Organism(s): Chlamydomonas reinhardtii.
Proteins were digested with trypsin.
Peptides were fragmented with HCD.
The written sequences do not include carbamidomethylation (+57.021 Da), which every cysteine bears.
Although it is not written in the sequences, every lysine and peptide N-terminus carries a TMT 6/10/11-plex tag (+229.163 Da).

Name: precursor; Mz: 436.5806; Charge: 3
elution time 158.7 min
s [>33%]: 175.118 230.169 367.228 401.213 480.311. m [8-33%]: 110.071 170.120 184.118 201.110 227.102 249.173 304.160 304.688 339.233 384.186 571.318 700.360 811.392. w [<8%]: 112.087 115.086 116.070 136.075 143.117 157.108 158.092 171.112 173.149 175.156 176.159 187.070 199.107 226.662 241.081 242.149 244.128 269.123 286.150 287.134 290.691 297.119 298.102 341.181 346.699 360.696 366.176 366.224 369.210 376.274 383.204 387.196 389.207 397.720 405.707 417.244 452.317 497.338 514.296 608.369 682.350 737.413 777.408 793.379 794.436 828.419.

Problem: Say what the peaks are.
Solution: y1 +R 175.118, y2 +E 304.160, y3 +P 401.213, y3 2+ 201.110, y4 +L 514.296, y5 +G 571.318, y6 +E 700.360, y7 +Q 828.419, b1 +H 367.228, b1 2+ 184.118, b2 +L 480.311, b3 +Q 608.369, b3 2+ 304.688, b4 +E 737.413, b4 2+ 369.210, b5 +G 794.436, b5 2+ 397.720, y1-H2O 157.108, y1-NH3 158.092, y2-H2O 286.150, y2-NH3 287.134, y3-H2O 383.204, y3-NH3 384.186, y6-H2O 682.350, y7-NH3 811.392, y7-H2O 2+ 405.707, b4-NH3 2+ 360.696, b5-NH3 777.408, b5-NH3 2+ 389.207, a1 339.233, a2 452.317, internal GL-CO 143.117, internal GL 171.112, internal EG 187.070, internal PE-CO 199.107, internal PE 227.102, internal LQ 242.149, imm H 110.071, imm R-NH3 112.087, cleaved tag 230.169

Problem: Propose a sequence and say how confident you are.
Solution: HLQEGLPER (confidence 99%)

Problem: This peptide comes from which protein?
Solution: Dynein axonemal heavy chain 7 (CHLRE_02g141606v5, A0A2K3E486), residues 2120 to 2128; number of other genes with the same peptide: 1.

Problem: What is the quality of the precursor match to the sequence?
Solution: The error is +0.3 ppm relative to the theoretical m/z of 436.5805.

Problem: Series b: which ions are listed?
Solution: b1, b2, b3, b4 and b5.